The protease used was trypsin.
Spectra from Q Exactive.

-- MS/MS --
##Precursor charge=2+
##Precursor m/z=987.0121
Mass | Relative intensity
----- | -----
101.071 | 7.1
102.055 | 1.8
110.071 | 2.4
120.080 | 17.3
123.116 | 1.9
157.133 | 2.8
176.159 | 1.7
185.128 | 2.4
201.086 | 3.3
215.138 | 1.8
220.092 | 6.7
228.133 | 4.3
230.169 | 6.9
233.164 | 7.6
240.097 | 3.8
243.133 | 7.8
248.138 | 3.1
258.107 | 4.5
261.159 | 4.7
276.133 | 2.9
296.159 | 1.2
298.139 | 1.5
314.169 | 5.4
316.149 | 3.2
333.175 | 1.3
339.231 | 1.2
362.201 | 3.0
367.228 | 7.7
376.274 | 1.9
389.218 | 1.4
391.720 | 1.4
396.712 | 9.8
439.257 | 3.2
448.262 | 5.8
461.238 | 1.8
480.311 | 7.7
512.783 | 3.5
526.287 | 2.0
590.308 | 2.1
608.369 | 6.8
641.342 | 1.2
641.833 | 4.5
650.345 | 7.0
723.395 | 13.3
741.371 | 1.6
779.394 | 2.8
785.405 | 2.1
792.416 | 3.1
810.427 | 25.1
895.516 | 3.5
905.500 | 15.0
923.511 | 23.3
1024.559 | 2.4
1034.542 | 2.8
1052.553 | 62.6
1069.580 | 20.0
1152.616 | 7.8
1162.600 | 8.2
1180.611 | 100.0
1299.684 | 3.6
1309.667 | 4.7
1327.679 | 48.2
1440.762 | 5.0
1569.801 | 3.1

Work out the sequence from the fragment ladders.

Precursor neutral mass is 1972.010 Da (m/z 987.0121, charge state 2+).

b fragments, read from the N-terminus, starting with one proton (1.007):
b1 367.228: +366.221 = H with the terminal +229.16
b2 480.311: +113.083 = L/I
b3 608.369: +128.058 = Q
b4 723.395: +115.026 = D
b5 810.427: +87.032 = S
b6 923.511: +113.084 = L/I
b7 1052.553: +129.042 = E
b8 1180.611: +128.058 = Q
b9 1327.679: +147.068 = F
b10 1440.762: +113.083 = L/I
b11 1569.801: +129.039 = E
Subtracting water and the last b ion from MH+: 385.21 = a gap, left open

Combined: [TMT6plex]-HLQDSLEQFLE[385.21]. These steps give only the mass of each gap. L stands for leucine or isoleucine, which have the same mass.

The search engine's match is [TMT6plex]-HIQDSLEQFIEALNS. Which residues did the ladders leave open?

385.21 Da is ALNS, whose residues add up to 385.196.
Its calculated mass is 1972.010 Da, and the precursor gives 1972.010.

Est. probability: 99%
Assignments:
y2: 220.092
y3: 333.175
b1: 367.228
b2: 480.311
b3: 608.369
b4: 723.395
b5: 810.427
b6: 923.511
b7: 1052.553
b8: 1180.611
b9: 1327.679
b10: 1440.762
b11: 1569.801
b11^2: 785.405
y3-17: 316.149
b5-18: 792.416
b6-18: 905.500
b7-18: 1034.542
b8-18: 1162.600
b9-18: 1309.667
a1: 339.231
a6: 895.516
a7: 1024.559
a8: 1152.616
a9: 1299.684
internal-AL-28: 157.133
internal-AL: 185.128
internal-EA: 201.086
internal-LE-28: 215.138
internal-LN: 228.133
internal-FI-28: 233.164
internal-EQ-18: 240.097
internal-LE: 243.133
internal-QF-28: 248.138
internal-EQ: 258.107
internal-FI: 261.159
internal-QF: 276.133
internal-IEA-18: 296.159
internal-IEA: 314.169
internal-QFI: 389.218
internal-FIEA: 461.238
Imm-Q: 101.071
Imm-E: 102.055
Imm-H: 110.071
Imm-F: 120.080
whole tag: 230.169